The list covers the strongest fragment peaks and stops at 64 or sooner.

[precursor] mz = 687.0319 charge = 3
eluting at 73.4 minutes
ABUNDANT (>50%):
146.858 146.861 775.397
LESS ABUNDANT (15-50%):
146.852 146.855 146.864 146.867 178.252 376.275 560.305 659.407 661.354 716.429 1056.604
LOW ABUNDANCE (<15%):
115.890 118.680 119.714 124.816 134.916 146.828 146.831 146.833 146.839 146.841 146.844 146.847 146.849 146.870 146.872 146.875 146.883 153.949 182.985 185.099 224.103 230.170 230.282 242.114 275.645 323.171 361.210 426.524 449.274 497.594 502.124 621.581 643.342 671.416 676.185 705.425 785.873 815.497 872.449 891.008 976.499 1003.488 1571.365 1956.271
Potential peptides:
  (+229.16)-MAQTNPMPGSVGPWK(+229.16) (confidence 99%)
Elemental formula: C86[13C]8H149N21[15N]2O24S2
Theoretical neutral mass: 2058.0796 Da
Error: -2.8 ppm
Intensity explained: 35%
Protein match: Beta-crystallin A3 (CRYBA1, P11843)
Position in protein: 18-32
Species: Bos taurus
Stretches of unproven order: A2-Q3, P8-S10, P13-W14
Explained peaks: 224.103 is PGS-H2O internal; 230.170 is cleaved tag; 242.114 is PGS internal; 361.210 is b1; 376.275 is y1; 560.305 is b3; 643.342 is b4-H2O; 659.407 is y3; 661.354 is b4; 716.429 is y4; 775.397 is b5; 815.497 is y5; 872.449 is b6; 1003.488 is b7; 1056.604 is y8

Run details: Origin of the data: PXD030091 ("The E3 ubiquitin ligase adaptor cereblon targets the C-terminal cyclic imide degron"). The study covers Homo sapiens and Bos taurus. The sample: material: eye lens; extract: tryptic peptides, high-pH reversed-phase fraction; fraction: 4. Protein digestion was performed with trypsin. Instrument and fragmentation method: Orbitrap Fusion Lumos, HCD.